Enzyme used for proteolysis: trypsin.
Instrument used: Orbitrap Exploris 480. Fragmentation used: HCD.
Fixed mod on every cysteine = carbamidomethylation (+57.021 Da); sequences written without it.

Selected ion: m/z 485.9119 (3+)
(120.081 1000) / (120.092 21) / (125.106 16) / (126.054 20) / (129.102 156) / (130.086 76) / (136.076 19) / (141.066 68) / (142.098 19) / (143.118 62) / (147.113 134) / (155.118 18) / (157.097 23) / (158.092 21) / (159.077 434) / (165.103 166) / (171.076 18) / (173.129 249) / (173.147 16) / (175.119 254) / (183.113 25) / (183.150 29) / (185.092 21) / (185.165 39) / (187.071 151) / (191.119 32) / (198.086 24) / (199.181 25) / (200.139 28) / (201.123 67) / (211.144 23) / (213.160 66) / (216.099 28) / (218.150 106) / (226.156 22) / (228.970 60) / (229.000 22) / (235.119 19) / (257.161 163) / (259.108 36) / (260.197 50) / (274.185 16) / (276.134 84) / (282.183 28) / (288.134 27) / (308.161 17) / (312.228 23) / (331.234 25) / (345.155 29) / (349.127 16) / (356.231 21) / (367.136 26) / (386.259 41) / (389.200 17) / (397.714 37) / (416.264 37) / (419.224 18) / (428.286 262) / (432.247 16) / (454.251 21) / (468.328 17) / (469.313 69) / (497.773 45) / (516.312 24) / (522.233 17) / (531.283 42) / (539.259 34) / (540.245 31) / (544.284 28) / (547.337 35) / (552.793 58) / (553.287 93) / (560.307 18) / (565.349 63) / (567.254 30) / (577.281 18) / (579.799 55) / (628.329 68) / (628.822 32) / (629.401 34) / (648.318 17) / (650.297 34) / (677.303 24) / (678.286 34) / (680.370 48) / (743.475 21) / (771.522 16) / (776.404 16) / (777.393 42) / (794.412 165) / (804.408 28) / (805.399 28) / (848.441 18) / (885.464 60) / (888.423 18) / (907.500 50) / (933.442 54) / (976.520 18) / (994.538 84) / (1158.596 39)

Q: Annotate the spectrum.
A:
ion	m/z
y1 +K	147.113
y2 +A	218.150
y3 +L	331.234
y4 +P	428.286
y5 +H	565.349
y6 +D	680.370
y7 +N	794.412
y7 2+	397.714
y8 +I	907.500
y8 2+	454.251
y9 +S	994.538
y9 2+	497.773
b2 +DA	187.071
y1-H2O	129.102
y1-NH3	130.086
y2-H2O	200.139
y2-NH3	201.123
y7-H2O	776.404
y7-NH3	777.393
y7-NH3 2+	389.200
y9-H2O	976.520
y10-H2O 2+	552.793
y10-NH3 2+	553.287
a2	159.077
PL-CO internal	183.150
QS-H2O internal	198.086
PL internal	211.144
QS internal	216.099
HP internal	235.119
FQ internal	276.134
PLA internal	282.183
NDH internal	367.136
imm(F)	120.081

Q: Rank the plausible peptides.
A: DAFQSINDHPLAK (confident, 99%)

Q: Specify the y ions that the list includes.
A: y1, y2, y3, y4, y5, y6, y7, y8 and y9.

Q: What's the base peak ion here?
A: Peak at m/z 120.081, assigned imm(F): the immonium ion of phenylalanine.